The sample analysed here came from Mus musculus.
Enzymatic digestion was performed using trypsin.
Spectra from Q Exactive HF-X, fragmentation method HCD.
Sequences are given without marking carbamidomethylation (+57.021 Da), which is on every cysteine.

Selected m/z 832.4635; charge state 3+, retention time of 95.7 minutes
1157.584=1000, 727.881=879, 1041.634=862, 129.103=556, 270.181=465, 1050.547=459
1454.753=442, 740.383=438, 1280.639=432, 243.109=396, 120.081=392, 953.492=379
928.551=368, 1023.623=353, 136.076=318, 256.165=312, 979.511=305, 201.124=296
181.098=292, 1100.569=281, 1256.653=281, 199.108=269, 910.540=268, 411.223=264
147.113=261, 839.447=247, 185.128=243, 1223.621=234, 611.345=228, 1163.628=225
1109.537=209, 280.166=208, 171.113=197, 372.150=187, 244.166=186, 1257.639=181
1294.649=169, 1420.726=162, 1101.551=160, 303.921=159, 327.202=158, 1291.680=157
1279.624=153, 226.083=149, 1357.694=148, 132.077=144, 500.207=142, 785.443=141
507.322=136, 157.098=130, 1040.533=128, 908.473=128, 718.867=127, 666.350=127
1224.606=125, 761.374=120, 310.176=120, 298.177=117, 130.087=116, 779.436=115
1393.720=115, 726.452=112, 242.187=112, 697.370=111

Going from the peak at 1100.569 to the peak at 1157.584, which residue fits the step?
That is a gap of 57.015, so it matches glycine (G) (residue mass 57.021).

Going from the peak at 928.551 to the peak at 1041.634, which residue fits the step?
The separation is 113.083, consistent with leucine or isoleucine (L/I) at residue mass 113.084.

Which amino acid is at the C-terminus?
Lysine (K).

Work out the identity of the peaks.
- y10, 1157.584
- y13^2+, 727.881
- b10, 1041.634
- y1-H2O, 129.103
- y13, 1454.753
- y6, 740.383
- imm F, 120.081
- y8, 953.492
- b9, 928.551
- b10-H2O, 1023.623
- imm Y, 136.076
- internal-VT, 201.124
- internal-PT-H2O, 181.098
- y9, 1100.569
- y11, 1256.653
- internal-PT, 199.108
- b9-H2O, 910.540
- y3, 411.223
- y1, 147.113
- y7, 839.447
- y5, 611.345
- internal-PTV-H2O, 280.166
- internal-LG, 171.113
- y12, 1357.694
- internal-VG, 157.098
- y13-H2O^2+, 718.867
- y2, 310.176
- internal-PTV, 298.177
- y1-NH3, 130.087
- b7, 726.452
- b2, 242.187

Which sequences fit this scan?
LKLGQSVTTIPTVGFNVETVTYK
Match confidence: 0.99
Likely co-fragmented peptide: NQEQLAAELAEFTAK (2+, m/z 831.92): b2 243.109, b3 372.150, b4 500.207, y6 666.350, y7 779.436, y8 908.473, y9 979.511, y10 1050.547, y11 1163.628, y13 1420.726